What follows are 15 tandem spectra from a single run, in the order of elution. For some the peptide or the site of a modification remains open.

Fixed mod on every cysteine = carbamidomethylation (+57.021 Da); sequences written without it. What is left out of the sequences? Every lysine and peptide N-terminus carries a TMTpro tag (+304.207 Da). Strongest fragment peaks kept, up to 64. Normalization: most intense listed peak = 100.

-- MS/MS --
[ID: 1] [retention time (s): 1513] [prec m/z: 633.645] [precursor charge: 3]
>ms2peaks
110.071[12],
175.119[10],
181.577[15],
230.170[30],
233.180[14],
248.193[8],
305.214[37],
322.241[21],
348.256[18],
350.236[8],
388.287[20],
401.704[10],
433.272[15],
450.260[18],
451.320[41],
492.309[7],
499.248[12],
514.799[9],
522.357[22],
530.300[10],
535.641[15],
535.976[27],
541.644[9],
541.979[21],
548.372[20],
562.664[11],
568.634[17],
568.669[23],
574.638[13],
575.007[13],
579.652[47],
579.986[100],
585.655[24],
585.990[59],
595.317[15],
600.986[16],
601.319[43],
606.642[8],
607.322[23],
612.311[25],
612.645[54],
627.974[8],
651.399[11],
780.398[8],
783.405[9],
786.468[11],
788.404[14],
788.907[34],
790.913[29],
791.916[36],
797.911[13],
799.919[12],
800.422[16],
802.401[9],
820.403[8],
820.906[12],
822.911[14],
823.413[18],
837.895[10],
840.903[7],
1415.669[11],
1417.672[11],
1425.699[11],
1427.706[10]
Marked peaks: 451.32 y1 | 522.36 y2 | 651.40 y3 | 433.27 b1 | 600.99 precursor-H3PO4+++ | 612.31 precursor-CH4SO+++ | 627.97 precursor-NH3+++ | 305.21 intact tag | 612.65 precursor-CH4SO+++ 13C
Leading candidate: QS[+79.9663]M[+15.9949]RSEEEAK
Confidence: 60%
Runners-up: QSM[+15.9949]RS[+79.9663]EEEAK (30%)
Too few site-determining ions to place the modification firmly.
From protein: Protein kinase C delta type (Prkcd, P28867)

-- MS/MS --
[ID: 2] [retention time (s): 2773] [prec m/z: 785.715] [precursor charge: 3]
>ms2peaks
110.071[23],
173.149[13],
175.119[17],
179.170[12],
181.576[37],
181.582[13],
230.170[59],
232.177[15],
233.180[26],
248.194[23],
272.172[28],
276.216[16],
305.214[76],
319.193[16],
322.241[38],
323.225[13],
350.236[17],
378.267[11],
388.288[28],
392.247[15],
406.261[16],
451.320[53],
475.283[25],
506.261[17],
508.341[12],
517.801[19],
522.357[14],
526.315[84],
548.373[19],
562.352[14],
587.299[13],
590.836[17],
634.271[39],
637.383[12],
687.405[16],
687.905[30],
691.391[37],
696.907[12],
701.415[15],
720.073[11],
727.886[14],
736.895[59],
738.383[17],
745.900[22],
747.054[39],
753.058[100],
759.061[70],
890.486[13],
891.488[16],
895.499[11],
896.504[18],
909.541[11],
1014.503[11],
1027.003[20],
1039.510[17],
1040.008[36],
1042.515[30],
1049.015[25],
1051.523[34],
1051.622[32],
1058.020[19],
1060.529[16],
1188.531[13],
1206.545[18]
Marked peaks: 451.32 y1 | 701.42 y3 | 1051.62 y6 | 526.32 y6++ | 590.84 y7++ | 406.26 b1 | 517.80 y6-NH3++ | 475.28 b2-H3PO4 | 1206.55 b8-H3PO4 | 378.27 a1 | 753.06 precursor-H3PO4+++ | 305.21 intact tag
Leading candidate: TS[+79.9663]QSEEEEPPRSYK
Confidence: 70%
Runners-up: TSQS[+79.9663]EEEEPPRSYK (20%)
Too few site-determining ions to place the modification firmly.
From protein: [F-actin]-monooxygenase MICAL3 (Mical3, Q8CJ19)

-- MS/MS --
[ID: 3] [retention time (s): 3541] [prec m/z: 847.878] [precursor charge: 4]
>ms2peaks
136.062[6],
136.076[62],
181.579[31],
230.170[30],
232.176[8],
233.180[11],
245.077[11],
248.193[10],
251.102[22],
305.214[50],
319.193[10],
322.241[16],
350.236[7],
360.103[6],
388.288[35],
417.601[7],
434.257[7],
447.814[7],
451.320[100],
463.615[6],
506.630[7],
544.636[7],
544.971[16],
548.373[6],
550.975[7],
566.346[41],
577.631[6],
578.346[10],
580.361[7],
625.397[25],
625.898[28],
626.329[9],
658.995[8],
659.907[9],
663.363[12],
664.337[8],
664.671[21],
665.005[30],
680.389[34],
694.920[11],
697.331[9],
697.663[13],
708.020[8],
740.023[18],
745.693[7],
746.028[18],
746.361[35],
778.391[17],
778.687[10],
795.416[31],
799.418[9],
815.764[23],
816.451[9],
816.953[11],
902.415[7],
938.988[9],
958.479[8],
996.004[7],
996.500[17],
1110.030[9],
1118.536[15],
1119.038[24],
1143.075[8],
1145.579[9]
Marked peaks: 451.32 y1 | 566.35 y2 | 680.39 y3 | 795.42 y4 | 958.48 y5 | 625.40 b5++ | 663.36 y3-NH3 | 778.39 y4-NH3 | 659.91 b6-H3PO4++ | 360.10 internal-DED | 136.08 imm Y | 305.21 intact tag | 625.90 b5++ 13C
Leading candidate: KRQIDS[+79.9663]S[+79.9663]EDEDDEDYDNDK
Confidence: 85%
Runners-up: none close
Formula: C115[13C]21H215N29[15N]6O60P2
Calculated monoisotopic mass: 3387.4850 Da
Bonds covered: 6 of 18
From protein: Chromodomain-helicase-DNA-binding protein 1 (Chd1, P40201)

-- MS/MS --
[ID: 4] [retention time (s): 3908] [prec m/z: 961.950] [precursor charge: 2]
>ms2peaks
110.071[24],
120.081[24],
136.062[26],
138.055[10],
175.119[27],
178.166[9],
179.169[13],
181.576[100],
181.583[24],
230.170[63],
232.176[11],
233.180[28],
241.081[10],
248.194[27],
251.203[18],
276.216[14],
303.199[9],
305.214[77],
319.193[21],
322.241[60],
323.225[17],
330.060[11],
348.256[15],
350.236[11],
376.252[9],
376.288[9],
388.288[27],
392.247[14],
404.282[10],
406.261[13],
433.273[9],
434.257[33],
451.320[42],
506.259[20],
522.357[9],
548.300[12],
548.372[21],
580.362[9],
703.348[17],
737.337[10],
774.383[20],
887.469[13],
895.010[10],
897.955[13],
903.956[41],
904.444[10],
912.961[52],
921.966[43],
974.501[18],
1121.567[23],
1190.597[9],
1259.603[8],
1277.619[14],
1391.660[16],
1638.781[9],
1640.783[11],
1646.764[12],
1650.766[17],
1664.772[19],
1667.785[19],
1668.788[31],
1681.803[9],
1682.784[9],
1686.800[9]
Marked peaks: 175.12 y1 | 703.35 y6 | 774.38 y7 | 887.47 y8 | 974.50 y9 | 1121.57 y10 | 434.26 b1 | 548.30 b2 | 1190.60 y11-H3PO4 | 1277.62 y12-H3PO4 | 1391.66 y13-H3PO4 | 406.26 a1 | 912.96 precursor-H3PO4++ | 120.08 imm F | 305.21 intact tag
Leading candidate: ENSS[+79.9663]FSLAGNQQTR
Confidence: 80%
Runners-up: ENS[+79.9663]SFSLAGNQQTR (20%)
Too few site-determining ions to place the modification firmly.
From protein: Nuclear autoantigen Sp-100 (Sp100, O35892)

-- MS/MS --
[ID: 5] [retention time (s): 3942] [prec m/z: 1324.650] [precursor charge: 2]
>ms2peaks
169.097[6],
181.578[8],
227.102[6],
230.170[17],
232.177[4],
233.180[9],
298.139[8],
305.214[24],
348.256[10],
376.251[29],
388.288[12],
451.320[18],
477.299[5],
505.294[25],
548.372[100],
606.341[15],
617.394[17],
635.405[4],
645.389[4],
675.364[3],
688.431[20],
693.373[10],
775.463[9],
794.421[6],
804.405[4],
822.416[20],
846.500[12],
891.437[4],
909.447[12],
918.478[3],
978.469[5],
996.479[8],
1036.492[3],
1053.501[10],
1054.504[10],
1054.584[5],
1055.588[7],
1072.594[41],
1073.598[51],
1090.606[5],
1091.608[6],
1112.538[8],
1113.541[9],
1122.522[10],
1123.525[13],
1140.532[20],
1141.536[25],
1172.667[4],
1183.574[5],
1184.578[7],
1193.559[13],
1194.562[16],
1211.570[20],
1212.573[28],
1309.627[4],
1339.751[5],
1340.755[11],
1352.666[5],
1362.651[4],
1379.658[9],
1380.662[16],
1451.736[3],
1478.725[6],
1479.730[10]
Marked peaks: 451.32 y1 | 548.37 y2 | 978.47 y17++ | 376.25 b1 | 505.29 b2 | 606.34 b3 | 693.37 b4 | 822.42 b5 | 909.45 b6 | 996.48 b7 | 1053.50 b8 | 1140.53 b9 | 1211.57 b10 | 1379.66 b12 | 1478.73 b13 | 617.39 y3-H3PO4 | 688.43 y4-H3PO4 | 775.46 y5-H3PO4 | 846.50 y6-H3PO4 | 1072.59 y8-H3PO4 | 1339.75 y11-H3PO4 | 675.36 b4-H2O | 804.41 b5-H2O | 891.44 b6-H2O | 1122.52 b9-H2O | 1193.56 b10-H2O | 348.26 a1 | 477.30 a2 | 794.42 a5 | 1112.54 a9 | 1183.57 a10 | 169.10 internal-AP | 227.10 internal-PE | 298.14 internal-PEA | 305.21 intact tag | 1054.50 b8 13C | 1073.60 y8-H3PO4 13C | 1113.54 a9 13C | 1123.53 b9-H2O 13C | 1141.54 b9 13C | 1184.58 a10 13C | 1194.56 b10-H2O 13C | 1212.57 b10 13C | 1479.73 b13 13C
Leading candidate: AETSESSGSAPAVPEASAS[+79.9663]PK
Confidence: 95%
Runners-up: none close
Formula: C96[13C]14H181N24[15N]4O44P
Calculated monoisotopic mass: 2647.2875 Da
Bonds covered: 14 of 20
From protein: Methyl-CpG-binding protein 2 (Mecp2, Q9Z2D6)

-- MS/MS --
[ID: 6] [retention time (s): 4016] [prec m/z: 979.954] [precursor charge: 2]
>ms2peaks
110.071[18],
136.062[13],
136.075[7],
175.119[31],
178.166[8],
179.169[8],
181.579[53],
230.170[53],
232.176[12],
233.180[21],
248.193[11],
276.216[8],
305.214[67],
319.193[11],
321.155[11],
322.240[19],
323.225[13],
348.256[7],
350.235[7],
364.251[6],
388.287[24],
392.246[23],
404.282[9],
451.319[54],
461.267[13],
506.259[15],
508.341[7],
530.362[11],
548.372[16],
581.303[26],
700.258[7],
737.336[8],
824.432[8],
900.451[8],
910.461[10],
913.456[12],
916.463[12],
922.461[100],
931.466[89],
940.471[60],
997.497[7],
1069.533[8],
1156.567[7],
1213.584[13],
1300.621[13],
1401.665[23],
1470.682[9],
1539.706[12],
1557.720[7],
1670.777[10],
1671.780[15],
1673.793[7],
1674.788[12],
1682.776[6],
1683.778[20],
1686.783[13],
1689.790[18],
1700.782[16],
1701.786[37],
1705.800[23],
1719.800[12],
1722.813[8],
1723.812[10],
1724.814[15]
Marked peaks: 175.12 y1 | 581.30 y5 | 910.46 y8 | 997.50 y9 | 392.25 b1 | 321.16 y2-NH3 | 461.27 b2-H3PO4 | 364.25 a1 | 136.08 imm Y | 305.21 intact tag
Leading candidate: SS[+79.9663]TSGSASSLESGVYR
Confidence: 55%
Runners-up: SSTS[+79.9663]GSASSLESGVYR (20%); SST[+79.9663]SGSASSLESGVYR (10%); SSTSGS[+79.9663]ASSLESGVYR (5%)
Too few site-determining ions to place the modification firmly.
From protein: G2 and S phase-expressed protein 1 (Gtse1, Q8R080)

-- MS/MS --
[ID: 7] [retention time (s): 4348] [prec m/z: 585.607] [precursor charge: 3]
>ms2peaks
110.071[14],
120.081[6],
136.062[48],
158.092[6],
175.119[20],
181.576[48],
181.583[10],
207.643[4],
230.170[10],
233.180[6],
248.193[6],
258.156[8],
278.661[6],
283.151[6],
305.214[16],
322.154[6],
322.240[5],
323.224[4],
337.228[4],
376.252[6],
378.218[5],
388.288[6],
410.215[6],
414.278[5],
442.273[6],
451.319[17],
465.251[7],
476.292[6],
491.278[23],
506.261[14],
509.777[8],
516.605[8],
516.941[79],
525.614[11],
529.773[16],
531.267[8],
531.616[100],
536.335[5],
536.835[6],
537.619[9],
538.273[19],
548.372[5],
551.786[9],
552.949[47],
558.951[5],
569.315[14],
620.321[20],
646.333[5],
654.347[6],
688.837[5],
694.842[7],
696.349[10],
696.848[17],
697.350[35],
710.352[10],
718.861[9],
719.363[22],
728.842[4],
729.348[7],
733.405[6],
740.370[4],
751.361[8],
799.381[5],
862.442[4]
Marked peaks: 175.12 y1 | 322.15 y2 | 376.25 b1 | 491.28 b2 | 620.32 b3 | 733.41 b4 | 862.44 b5 | 509.78 b6++ | 158.09 y1-NH3 | 258.16 y2-CH4SO | 552.95 precursor-H3PO4+++ | 120.08 imm F | 305.21 intact tag
Leading candidate: ADELERFTS[+79.9663]M[+15.9949]R
Confidence: 75%
Runners-up: ADELERFT[+79.9663]SM[+15.9949]R (25%)
Too few site-determining ions to place the modification firmly.
From protein: Protein diaphanous homolog 1 (Diaph1, Q5DTQ4)

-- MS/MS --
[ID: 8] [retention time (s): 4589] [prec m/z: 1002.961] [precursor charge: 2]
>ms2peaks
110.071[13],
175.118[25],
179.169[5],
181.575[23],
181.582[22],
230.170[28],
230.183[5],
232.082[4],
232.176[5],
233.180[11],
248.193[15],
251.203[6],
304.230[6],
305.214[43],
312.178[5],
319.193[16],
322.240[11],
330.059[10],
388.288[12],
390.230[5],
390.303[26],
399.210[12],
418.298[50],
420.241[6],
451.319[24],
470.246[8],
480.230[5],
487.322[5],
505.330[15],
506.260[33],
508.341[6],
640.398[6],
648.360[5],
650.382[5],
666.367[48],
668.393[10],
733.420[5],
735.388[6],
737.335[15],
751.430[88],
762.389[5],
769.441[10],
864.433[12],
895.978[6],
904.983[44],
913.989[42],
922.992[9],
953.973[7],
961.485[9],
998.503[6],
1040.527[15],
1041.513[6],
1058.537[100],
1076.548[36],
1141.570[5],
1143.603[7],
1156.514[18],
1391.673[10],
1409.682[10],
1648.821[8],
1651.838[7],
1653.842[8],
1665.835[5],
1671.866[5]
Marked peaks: 175.12 y1 | 312.18 y2 | 399.21 y3 | 470.25 y4 | 666.37 y6 | 1156.51 y10 | 418.30 b1 | 505.33 b2 | 668.39 b3 | 648.36 y6-H2O | 735.39 y7-H3PO4 | 864.43 y8-H3PO4 | 961.49 y9-H3PO4 | 1058.54 y10-H3PO4 | 487.32 b2-H2O | 650.38 b3-H2O | 751.43 b4-H3PO4 | 390.30 a1 | 640.40 a3 | 953.97 precursor-H3PO4++ | 110.07 imm H | 305.21 intact tag
Leading candidate: ISYT[+79.9663]PPES[+79.9663]PVASHR
Confidence: 99%
Runners-up: none close
Formula: C76[13C]7H132N20[15N]2O31P2
Calculated monoisotopic mass: 2003.9080 Da
Bonds covered: 9 of 13
From protein: Transcription factor ETV6 (Etv6, P97360)

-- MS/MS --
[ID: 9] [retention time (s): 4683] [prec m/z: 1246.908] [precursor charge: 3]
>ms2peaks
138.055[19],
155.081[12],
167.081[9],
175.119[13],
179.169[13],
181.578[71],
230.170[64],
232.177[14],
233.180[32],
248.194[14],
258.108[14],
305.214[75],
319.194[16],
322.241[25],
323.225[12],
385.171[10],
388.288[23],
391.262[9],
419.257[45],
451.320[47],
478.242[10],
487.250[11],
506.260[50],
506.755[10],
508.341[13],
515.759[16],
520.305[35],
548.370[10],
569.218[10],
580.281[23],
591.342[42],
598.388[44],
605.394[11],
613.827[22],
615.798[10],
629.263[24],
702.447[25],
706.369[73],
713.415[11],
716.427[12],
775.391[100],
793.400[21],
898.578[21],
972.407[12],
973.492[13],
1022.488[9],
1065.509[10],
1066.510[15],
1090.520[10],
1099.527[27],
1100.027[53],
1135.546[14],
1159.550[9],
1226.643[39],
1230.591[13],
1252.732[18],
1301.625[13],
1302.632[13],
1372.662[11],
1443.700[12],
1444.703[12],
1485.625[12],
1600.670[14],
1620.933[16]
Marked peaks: 451.32 y1 | 598.39 y2 | 713.42 y3 | 1226.64 y8 | 613.83 y8++ | 1022.49 y16++ | 1099.53 y18++ | 419.26 b1 | 520.31 b2 | 591.34 b3 | 706.37 b4 | 793.40 b5 | 1090.52 y18-H2O++ | 775.39 b5-H2O | 973.49 b7-H3PO4 | 1159.55 b9-H3PO4 | 1230.59 b10-H3PO4 | 1301.63 b11-H3PO4 | 1372.66 b12-H3PO4 | 1443.70 b13-H3PO4 | 391.26 a1 | 155.08 internal-PG | 258.11 internal-GEA | 305.21 intact tag | 1100.03 y18++ 13C | 1302.63 b11-H3PO4 13C | 1444.70 b13-H3PO4 13C
Leading candidate: NTADSPT[+79.9663]GEAAAAPGPSSSACLDAGRNDDFK
Confidence: 70%
Runners-up: NTADS[+79.9663]PTGEAAAAPGPSSSACLDAGRNDDFK (25%)
Too few site-determining ions to place the modification firmly.
From protein: NHS-like protein 2 (Nhsl2, B1AXH1)

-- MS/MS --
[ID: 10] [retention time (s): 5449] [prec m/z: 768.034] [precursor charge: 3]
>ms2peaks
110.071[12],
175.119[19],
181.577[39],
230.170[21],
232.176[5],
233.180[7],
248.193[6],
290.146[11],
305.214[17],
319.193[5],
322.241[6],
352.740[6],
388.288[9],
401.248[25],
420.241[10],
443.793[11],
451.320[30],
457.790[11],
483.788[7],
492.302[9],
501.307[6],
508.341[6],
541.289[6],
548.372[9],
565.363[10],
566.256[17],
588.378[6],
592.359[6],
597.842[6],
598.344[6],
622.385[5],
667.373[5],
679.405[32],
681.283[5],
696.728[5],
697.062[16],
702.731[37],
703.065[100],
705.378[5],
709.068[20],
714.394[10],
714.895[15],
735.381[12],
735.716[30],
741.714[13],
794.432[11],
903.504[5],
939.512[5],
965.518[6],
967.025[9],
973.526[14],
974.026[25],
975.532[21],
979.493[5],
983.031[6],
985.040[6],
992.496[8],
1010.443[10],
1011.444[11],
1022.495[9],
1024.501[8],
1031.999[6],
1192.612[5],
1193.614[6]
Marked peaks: 175.12 y1 | 290.15 y2 | 566.26 y4 | 681.28 y5 | 1010.44 y8 | 483.79 b3-H3PO4++ | 597.84 b5-H3PO4++ | 735.38 precursor-H3PO4+++ | 305.21 intact tag | 598.34 b5-H3PO4++ 13C | 735.72 precursor-H3PO4+++ 13C | 1011.44 y8 13C
Leading candidate: KCS[+79.9663]LDISEDFEDR
Confidence: 90%
Runners-up: none close
Formula: C82[13C]14H155N20[15N]4O36PS
Calculated monoisotopic mass: 2301.0845 Da
Bonds covered: 5 of 12
From protein: Protein mono-ADP-ribosyltransferase PARP4 (Parp4, E9PYK3)

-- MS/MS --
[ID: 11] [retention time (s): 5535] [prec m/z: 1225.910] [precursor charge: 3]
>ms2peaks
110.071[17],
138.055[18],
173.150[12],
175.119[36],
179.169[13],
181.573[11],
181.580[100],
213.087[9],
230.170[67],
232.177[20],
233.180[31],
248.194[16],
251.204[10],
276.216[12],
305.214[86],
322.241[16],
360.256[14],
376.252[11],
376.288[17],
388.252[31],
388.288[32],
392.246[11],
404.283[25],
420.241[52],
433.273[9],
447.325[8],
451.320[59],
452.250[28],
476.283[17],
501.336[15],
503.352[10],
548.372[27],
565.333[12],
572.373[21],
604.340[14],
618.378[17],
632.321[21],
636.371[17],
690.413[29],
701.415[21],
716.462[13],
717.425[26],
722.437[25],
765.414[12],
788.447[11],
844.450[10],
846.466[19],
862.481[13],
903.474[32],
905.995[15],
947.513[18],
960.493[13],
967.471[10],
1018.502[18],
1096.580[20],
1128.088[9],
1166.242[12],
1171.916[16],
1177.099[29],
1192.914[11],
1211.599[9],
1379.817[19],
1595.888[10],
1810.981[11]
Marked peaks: 175.12 y1 | 476.28 y4 | 604.34 y5 | 717.43 y6 | 846.47 y7 | 947.51 y8 | 1379.82 y9 | 690.41 y9++ | 1595.89 y11 | 862.48 y12++ | 1810.98 y13 | 906.00 y13++ | 1128.09 y17++ | 452.25 b1 | 565.33 b2 | 636.37 b3 | 765.41 b4 | 967.47 b6 | 501.34 b2-CH4SO | 572.37 b3-CH4SO | 701.42 b4-CH4SO | 788.45 b5-CH4SO | 903.47 b6-CH4SO | 1018.50 b7-CH4SO | 305.21 intact tag
Leading candidate: M[+15.9949]LAESDDS[+79.9663]GDEESVSQTDKTELQSTLR
Confidence: 85%
Runners-up: M[+15.9949]LAES[+79.9663]DDSGDEESVSQTDKTELQSTLR (15%)
Too few site-determining ions to place the modification firmly.
Formula: C134[13C]14H246N35[15N]4O64PS
Calculated monoisotopic mass: 3674.7003 Da
Bonds covered: 16 of 26
From protein: Oxysterol-binding protein 1 (Osbp, Q3B7Z2)

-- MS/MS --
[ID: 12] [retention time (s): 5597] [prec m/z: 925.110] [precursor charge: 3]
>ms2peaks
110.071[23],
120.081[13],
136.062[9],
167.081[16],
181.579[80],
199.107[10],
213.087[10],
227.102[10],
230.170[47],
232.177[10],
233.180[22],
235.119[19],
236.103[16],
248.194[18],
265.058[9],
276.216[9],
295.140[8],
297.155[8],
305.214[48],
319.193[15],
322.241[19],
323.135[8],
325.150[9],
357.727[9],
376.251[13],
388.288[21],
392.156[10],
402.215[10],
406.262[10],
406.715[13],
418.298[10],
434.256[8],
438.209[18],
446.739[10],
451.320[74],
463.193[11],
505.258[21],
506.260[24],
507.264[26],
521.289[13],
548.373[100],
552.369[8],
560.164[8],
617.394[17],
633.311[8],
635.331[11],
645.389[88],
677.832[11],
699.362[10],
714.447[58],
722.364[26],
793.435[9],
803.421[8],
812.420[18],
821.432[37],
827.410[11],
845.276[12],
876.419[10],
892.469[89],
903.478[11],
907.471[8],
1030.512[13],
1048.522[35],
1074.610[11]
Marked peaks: 451.32 y1 | 548.37 y2 | 812.42 y4 | 406.72 y4++ | 406.26 b1 | 521.29 b2 | 635.33 b3 | 722.36 b4 | 821.43 b5 | 892.47 b6 | 617.39 y3-H3PO4 | 714.45 y4-H3PO4 | 357.73 y4-H3PO4++ | 1074.61 y8-H3PO4 | 803.42 b5-H2O | 1048.52 b8-H3PO4 | 793.44 a5 | 305.21 intact tag
Leading candidate: TDNSVASS[+79.9663]PSSAISTATPS[+79.9663]PK
Confidence: 80%
Runners-up: TDNSVAS[+79.9663]SPSSAISTATPS[+79.9663]PK (15%)
Too few site-determining ions to place the modification firmly.
From protein: Lysine-specific demethylase 6A (Kdm6a, O70546)

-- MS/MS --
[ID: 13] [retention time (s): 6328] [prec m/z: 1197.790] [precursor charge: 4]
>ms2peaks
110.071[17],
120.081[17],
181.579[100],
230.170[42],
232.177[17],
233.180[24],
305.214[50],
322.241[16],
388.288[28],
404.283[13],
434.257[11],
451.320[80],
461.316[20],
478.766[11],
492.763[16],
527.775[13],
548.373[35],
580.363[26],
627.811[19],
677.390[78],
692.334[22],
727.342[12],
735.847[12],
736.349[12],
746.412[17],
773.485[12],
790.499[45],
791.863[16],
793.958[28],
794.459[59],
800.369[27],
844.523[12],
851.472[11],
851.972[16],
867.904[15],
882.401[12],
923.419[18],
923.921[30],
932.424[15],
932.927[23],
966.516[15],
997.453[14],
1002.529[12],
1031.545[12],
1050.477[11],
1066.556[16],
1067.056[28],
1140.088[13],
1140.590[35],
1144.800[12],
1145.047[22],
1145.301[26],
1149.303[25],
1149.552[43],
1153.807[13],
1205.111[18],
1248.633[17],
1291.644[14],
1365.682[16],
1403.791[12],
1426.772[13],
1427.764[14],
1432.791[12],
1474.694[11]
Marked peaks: -
Leading candidate: not identified

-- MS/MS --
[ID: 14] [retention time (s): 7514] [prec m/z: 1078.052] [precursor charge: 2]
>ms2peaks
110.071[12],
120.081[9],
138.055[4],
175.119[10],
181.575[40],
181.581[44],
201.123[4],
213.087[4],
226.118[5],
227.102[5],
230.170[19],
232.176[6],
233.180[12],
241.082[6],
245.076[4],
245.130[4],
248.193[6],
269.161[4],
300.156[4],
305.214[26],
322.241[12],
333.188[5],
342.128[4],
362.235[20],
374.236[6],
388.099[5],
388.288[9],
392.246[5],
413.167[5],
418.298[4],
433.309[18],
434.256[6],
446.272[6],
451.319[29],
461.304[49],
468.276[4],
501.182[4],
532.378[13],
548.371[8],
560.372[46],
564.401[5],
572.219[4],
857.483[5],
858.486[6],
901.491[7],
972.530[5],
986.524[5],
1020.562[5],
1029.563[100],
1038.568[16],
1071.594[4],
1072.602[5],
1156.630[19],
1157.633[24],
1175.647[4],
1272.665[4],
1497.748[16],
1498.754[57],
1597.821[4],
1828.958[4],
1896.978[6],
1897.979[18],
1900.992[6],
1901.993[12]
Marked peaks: 175.12 y1 | 333.19 y3 | 446.27 y4 | 362.24 b1 | 461.30 b2 | 560.37 b3 | 901.49 b6 | 972.53 b7 | 1071.59 b8 | 857.48 y9-H3PO4 | 986.52 y10-H3PO4 | 1156.63 y12-H3PO4 | 1497.75 y15-H3PO4 | 433.31 a2 | 532.38 a3 | 300.16 internal-AVE | 342.13 internal-PED | 413.17 internal-PEDA | 305.21 intact tag | 1072.60 b8 13C | 1157.63 y12-H3PO4 13C
Leading candidate: GVVPEDAVETLAGS[+79.9663]LGTR
Confidence: 50%
Runners-up: GVVPEDAVET[+79.9663]LAGSLGTR (45%)
Too few site-determining ions to place the modification firmly.
From protein: Calpastatin (Cast, P51125)

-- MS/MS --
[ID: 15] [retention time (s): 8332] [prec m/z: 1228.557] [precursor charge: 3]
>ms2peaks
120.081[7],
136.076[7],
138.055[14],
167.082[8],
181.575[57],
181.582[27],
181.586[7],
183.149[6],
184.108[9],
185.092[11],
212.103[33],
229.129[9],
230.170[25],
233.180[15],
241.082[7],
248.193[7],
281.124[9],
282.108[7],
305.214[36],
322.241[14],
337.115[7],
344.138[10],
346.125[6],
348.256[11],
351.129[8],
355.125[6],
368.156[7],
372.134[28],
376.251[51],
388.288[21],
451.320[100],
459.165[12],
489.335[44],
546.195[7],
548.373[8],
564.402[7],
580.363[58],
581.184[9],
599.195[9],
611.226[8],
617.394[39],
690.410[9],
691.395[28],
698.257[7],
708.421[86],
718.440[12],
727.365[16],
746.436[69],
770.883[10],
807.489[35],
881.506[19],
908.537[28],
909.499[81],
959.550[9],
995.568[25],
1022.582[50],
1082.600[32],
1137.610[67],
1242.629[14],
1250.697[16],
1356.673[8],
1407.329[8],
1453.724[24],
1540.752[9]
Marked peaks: 451.32 y1 | 580.36 y2 | 708.42 y3 | 807.49 y4 | 908.54 y5 | 995.57 y6 | 1082.60 y7 | 1242.63 y8 | 1356.67 y9 | 1453.72 y10 | 727.37 y10++ | 1540.75 y11 | 770.88 y11++ | 376.25 b1 | 489.34 b2 | 617.39 b3 | 746.44 b4 | 909.50 b5 | 1022.58 b6 | 1137.61 b7 | 1250.70 b8 | 690.41 y3-H2O | 691.40 y3-NH3 | 348.26 a1 | 718.44 a4 | 881.51 a5 | 167.08 internal-SP-H2O | 184.11 internal-PN-CO | 185.09 internal-SP | 212.10 internal-PN | 346.13 internal-DTE | 372.13 internal-PNC | 459.17 internal-SPNC | 546.20 internal-PNCSS | 136.08 imm Y | 305.21 intact tag
Leading candidate: AIQEYIDLS[+79.9663]S[+79.9663]DTEDVSPNCSSTVQEK
Confidence: 35%
Runners-up: AIQEYIDLSS[+79.9663]DT[+79.9663]EDVSPNCSSTVQEK (20%); AIQEYIDLS[+79.9663]SDT[+79.9663]EDVSPNCSSTVQEK (20%); AIQEYIDLSS[+79.9663]DTEDVS[+79.9663]PNCSSTVQEK (10%)
Too few site-determining ions to place the modification firmly.
From protein: SWI/SNF-related matrix-associated actin-dependent regulator of chromatin subfamily A containing DEAD/H box 1 (Smarcad1, Q04692)

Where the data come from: The biological material was derived from Mus musculus. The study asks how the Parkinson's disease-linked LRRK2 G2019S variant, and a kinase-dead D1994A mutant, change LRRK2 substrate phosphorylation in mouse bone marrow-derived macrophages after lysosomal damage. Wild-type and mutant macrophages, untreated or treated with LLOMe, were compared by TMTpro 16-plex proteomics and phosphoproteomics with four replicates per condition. Experimental condition: material: bone marrow-derived macrophages. The proteins had been digested by trypsin. MS2 spectra: HCD, acquired on Orbitrap Eclipse.